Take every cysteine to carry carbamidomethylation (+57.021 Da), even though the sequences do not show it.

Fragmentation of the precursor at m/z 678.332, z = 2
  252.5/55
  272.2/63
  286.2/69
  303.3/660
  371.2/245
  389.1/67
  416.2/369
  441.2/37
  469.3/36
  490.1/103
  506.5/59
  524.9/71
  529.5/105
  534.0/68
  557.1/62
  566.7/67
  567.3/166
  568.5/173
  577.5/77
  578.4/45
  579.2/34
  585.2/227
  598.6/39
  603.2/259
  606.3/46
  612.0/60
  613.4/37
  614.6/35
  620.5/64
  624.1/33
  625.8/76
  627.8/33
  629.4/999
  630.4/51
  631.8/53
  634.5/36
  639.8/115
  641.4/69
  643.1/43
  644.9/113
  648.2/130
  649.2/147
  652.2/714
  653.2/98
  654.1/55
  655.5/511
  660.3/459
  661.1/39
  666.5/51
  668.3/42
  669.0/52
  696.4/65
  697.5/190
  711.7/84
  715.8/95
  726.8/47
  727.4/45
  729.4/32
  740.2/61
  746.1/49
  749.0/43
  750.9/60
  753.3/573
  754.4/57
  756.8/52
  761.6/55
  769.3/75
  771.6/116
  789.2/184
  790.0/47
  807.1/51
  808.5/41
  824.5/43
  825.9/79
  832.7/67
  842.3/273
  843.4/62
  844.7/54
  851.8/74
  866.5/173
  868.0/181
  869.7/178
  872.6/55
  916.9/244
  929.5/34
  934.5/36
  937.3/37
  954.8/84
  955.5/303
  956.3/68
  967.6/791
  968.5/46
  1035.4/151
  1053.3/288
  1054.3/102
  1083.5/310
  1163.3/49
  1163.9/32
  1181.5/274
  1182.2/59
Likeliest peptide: DSSVTLGS[Phospho]LLQR
Reliability: 99%
Formula: C53H95N16O23P | Monoisotopic mass: 1354.6494 Da | Share of listed intensity explained: 57% | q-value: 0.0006 | Observed mass: 1354.649 Da | Order taken from the database: D1-V4
Peaks accounted for:
272.2: b3-H2O
303.3: y2
371.2: b4-H2O
389.1: b4
416.2: y3
490.1: b5
529.5: y4
585.2: b6-H2O
603.2: b6
629.4: precursor-H3PO4^2
655.5: y6-H3PO4
660.3: b7
661.1: b7 iso1
696.4: y5
729.4: b8-H3PO4
753.3: y6
754.4: y6 iso1
842.3: b9-H3PO4
843.4: b9-H3PO4 iso1
866.5: y7
955.5: b10-H3PO4
956.3: b10-H3PO4 iso1
967.6: y8
1035.4: b10-H2O
1053.3: b10
1054.3: b10 iso1
1083.5: b11-H3PO4
1181.5: b11

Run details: This one is from Arabidopsis thaliana. Sample details: material: guard cell protoplasts; extract: phosphopeptide enrichment (HAMMOC titania). The protease here was trypsin. Note that the instrument was LTQ Orbitrap. The fragment scans are low resolution (about ±0.5 m/z).